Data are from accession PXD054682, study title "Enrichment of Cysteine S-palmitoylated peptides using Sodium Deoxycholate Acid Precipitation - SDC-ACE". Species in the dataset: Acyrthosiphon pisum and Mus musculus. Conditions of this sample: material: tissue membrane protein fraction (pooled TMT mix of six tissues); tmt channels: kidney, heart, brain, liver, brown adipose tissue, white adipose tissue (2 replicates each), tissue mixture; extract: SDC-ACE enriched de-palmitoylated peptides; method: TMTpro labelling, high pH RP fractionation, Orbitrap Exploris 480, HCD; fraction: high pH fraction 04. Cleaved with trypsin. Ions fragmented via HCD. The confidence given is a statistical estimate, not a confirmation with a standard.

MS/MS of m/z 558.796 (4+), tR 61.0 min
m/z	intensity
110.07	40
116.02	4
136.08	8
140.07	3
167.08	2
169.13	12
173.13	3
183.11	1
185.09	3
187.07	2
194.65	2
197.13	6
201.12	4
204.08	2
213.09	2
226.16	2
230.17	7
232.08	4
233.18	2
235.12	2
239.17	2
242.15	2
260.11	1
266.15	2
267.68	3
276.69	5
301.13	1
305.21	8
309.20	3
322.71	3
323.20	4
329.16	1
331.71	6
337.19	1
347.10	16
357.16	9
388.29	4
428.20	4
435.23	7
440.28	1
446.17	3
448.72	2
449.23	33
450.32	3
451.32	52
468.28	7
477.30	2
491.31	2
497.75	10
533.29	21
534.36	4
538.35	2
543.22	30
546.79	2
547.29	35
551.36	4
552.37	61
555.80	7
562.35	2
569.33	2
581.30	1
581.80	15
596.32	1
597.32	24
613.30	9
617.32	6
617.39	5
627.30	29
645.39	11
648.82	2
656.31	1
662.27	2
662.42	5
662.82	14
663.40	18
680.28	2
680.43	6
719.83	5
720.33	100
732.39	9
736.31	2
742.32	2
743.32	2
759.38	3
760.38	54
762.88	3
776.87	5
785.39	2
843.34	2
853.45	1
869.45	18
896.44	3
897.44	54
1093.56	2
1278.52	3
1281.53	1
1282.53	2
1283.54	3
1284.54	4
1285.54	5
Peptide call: [TMTpro]-YEYHPVC[Carbamidomethyl]ADLQTK[TMTpro]
ID confidence: 0.99
Modified residues: a TMTpro tag on the N-terminus, carbamidomethylation on C7 and a TMTpro tag on K13 | Molecular formula: C88[13C]14H156N20[15N]4O29S | Monoisotopic mass: 2231.1542 Da | Explained intensity: 78% | Backbone bonds with an ion: 12 of 12 | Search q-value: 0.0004 | Protein: MICOS complex subunit Mic19 (Chchd3, Q9CRB9) | Residues: 177-189 | Taxon: Mus musculus | Stretches of unproven order: none
Ion assignments: 110.07 imm H, 136.08 imm Y, 169.13 int. PV-CO, 187.07 int. AD, 197.13 int. PV, 204.08 int. C[Carbamidomethyl]A-CO, 226.16 y1²⁺, 232.08 int. C[Carbamidomethyl]A, 235.12 int. HP, 242.15 int. LQ, 260.11 int. VC[Carbamidomethyl], 267.68 y2-H2O²⁺, 276.69 y2²⁺, 301.13 int. YH, 305.21 tag ion, 331.71 y3-H2O²⁺, 347.10 int. C[Carbamidomethyl]AD, 357.16 int. PVC[Carbamidomethyl], 428.20 int. PVC[Carbamidomethyl]A, 440.28 a1, 446.17 int. VC[Carbamidomethyl]AD, 449.23 b4²⁺, 451.32 y1, 468.28 b1, 497.75 b5²⁺, 534.36 y2-H2O, 543.22 int. PVC[Carbamidomethyl]AD, 547.29 b6²⁺, 552.37 y2, 569.33 a2, 597.32 b2, 627.30 b7²⁺, 656.31 int. PVC[Carbamidomethyl]ADL, 662.42 y3-H2O, 662.82 b8²⁺, 663.40 y3-NH3, 680.43 y3, 720.33 b9²⁺, 732.39 a3, 760.38 b3, 776.87 b10²⁺, 869.45 a4, 897.44 b4, 1093.56 b6